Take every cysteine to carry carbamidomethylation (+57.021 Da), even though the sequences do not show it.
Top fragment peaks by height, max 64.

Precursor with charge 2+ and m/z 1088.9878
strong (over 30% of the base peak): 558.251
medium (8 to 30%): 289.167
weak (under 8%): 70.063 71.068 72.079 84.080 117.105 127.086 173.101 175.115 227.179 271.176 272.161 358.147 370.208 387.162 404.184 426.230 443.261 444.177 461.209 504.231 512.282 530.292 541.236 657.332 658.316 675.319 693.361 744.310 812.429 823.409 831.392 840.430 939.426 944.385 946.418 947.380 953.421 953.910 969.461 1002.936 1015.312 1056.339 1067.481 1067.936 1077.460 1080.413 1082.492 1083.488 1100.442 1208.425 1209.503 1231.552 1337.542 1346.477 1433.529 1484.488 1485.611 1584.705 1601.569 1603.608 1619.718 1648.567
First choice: TAVK(+43.01)SYFEMMDSSVPGDNR, 85%
Modifications: carbamylation on K4
Error: +2.1 ppm
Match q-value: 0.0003
Source protein: PHA granule-associated protein PhaP (phaP, I3R9Z2)
Position in protein: 60-78
Order not shown by the fragments: T1-A2, N18-R19
Matched peaks:
immonium P	70.06
immonium V	72.08
b3	272.16
y2	289.17
y3-NH3	387.16
y3	404.18
b4-NH3	426.23
b4	443.26
y4-NH3	444.18
y4	461.21
b5-H2O	512.28
b5	530.29
y5-NH3	541.24
y6	657.33
b6	693.36
a7	812.43
b7-NH3	823.41
y8	831.39
b7	840.43
y16-H2O++	944.39
y9	946.42
y16++	953.42
b8	969.46
y17++	1002.94
y10	1077.46
b9-H2O	1082.49
b9-NH3	1083.49
b10	1231.55
y12	1337.54
b14	1619.72

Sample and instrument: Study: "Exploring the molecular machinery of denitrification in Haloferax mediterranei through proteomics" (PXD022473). Organism of origin: Haloferax mediterranei ATCC 33500. Sample conditions: strain: R-4 (ATCC 33500); material: membrane fraction (detergent micelles); genotype: wild type; treatment: anaerobic with 50 mM nitrate (denitrifying); time: 6 days anaerobic incubation; medium: 20% salt water with 0.5% yeast extract; extract: Triton X-100 solubilised membrane proteins; method: reversed-phase peptide LC, positive ESI QTOF, Auto MS/MS. The proteins underwent trypsin digestion. MS/MS fragmentation: CID.